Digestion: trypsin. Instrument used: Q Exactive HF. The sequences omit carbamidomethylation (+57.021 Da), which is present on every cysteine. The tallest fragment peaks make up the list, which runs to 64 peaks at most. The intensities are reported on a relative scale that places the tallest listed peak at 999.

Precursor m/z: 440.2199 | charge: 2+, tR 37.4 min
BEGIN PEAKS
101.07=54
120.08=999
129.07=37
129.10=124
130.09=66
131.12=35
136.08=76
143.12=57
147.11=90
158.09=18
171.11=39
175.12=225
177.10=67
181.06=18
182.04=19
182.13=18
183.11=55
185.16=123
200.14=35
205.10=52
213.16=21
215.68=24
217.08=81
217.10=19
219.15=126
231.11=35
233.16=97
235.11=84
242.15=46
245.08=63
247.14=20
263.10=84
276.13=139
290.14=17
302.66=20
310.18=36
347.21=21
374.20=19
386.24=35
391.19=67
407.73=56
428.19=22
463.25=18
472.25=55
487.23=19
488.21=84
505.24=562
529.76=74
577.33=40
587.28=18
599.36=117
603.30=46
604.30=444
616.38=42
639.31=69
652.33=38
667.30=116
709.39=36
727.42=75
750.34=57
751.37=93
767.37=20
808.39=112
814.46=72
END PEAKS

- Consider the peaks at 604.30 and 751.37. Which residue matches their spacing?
  The gap is 147.07, which matches phenylalanine (F), residue mass 147.07.

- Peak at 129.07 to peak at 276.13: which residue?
  Difference 147.06, in line with phenylalanine (F) (residue mass 147.07).

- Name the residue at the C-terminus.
  R, arginine.

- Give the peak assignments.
  y1 175.12, y2 290.14, y3 391.19, y4 505.24, y5 604.30, y5²⁺ 302.66, y6 751.37, y7 808.39, b2 129.07, b3 276.13, y1-NH3 158.09, y4-H2O 487.23, y4-NH3 488.21, y5-NH3 587.28, a2 101.07, internal GF-CO 177.10, internal GF 205.10, internal TD 217.08, internal FV-CO 219.15, internal FV 247.14, Imm-F 120.08

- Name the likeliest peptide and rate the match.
  AGFVNTDR 99%

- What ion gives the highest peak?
  What appears at m/z 120.08 is Imm-F, namely the immonium ion of phenylalanine.

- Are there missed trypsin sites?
  Missed cleavages: none.

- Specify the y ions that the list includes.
  y1, y2, y3, y4, y5, y6 and y7.